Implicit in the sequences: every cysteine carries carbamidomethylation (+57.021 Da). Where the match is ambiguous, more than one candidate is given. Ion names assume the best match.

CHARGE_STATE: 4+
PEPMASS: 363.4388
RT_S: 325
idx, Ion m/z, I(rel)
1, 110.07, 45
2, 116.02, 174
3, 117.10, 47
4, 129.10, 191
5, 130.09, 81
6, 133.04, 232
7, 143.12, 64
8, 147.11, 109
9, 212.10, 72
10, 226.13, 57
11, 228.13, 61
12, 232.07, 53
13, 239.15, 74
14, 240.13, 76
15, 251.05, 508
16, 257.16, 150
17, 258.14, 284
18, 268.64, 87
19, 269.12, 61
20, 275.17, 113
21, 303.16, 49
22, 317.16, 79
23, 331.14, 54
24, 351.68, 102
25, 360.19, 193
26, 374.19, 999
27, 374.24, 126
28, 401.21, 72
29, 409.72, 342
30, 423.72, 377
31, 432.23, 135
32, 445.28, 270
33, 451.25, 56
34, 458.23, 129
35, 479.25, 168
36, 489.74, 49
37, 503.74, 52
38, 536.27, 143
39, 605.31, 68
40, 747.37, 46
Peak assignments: 110.07 [immonium H]; 129.10 [y1-H2O]; 130.09 [y1-NH3]; 133.04 [immonium C(cam)]; 147.11 [y1]; 212.10 [int(PN)]; 228.13 [int(VQ)]; 232.07 [int(CA)]; 257.16 [y2-H2O]; 258.14 [y2-NH3]; 268.64 [b5++]; 275.17 [y2]; 317.16 [b6++]; 331.14 [int(VCA)]; 374.19 [b7++]; 374.24 [y3]; 423.72 [b8++]; 445.28 [y4]; 451.25 [a4]; 479.25 [b4]; 503.74 [b9++]; 536.27 [b5]; 605.31 [y5]; 747.37 [b7]
Peptide call: GRQHGPNVCAVQK
Estimated probability: 0.99
Calculated mass: 1449.7259 Da
Share of listed intensity explained: 65%
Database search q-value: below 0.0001
Measured neutral mass: 1449.726 Da
Stretches of unproven order: G1-H4

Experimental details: Organism: Homo sapiens. The sample: strain: LN308 glioblastoma cell line; material: conditioned medium (secretome); medium: serum-free DMEM; extract: ethanol-precipitated proteins, tryptic digest. Digestion protease: trypsin. The measurements used Q Exactive as the mass spectrometer and HCD for fragmentation.